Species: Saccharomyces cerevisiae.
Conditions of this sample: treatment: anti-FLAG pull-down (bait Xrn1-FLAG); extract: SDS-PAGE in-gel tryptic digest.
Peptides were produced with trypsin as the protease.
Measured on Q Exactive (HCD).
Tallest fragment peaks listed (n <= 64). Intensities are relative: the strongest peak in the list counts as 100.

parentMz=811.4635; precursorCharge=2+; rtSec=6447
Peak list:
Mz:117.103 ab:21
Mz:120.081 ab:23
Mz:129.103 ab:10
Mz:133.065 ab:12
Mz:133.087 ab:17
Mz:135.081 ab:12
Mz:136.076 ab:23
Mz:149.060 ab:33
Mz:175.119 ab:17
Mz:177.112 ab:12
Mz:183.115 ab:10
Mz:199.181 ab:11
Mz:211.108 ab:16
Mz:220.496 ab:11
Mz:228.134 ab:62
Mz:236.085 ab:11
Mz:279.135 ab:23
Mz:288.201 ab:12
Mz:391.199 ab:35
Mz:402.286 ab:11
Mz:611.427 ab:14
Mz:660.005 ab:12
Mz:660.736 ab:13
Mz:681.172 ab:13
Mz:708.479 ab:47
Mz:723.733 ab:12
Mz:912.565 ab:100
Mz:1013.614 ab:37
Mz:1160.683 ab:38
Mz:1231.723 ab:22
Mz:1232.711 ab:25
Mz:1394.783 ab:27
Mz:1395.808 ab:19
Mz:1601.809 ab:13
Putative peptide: VQYAFTPGFPLIIR (confident)
Chemical formula: C80H120N18O18
Calculated monoisotopic mass: 1620.9028 Da
Error: +5.9 ppm
Intensity explained: 55%
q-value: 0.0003
Protein match: Serine/threonine-protein kinase PKH2 (PKH2, Q12236)
Protein positions: 404-417
Taxon: Saccharomyces cerevisiae
Ions assigned:
Imm-F 120.081
Imm-Y 136.076
y1 175.119
b2-NH3 211.108
b2 228.134
y2 288.201
b3 391.199
y5 611.427
y8 912.565
y9 1013.614
y10 1160.683
y11 1231.723
y12 1394.783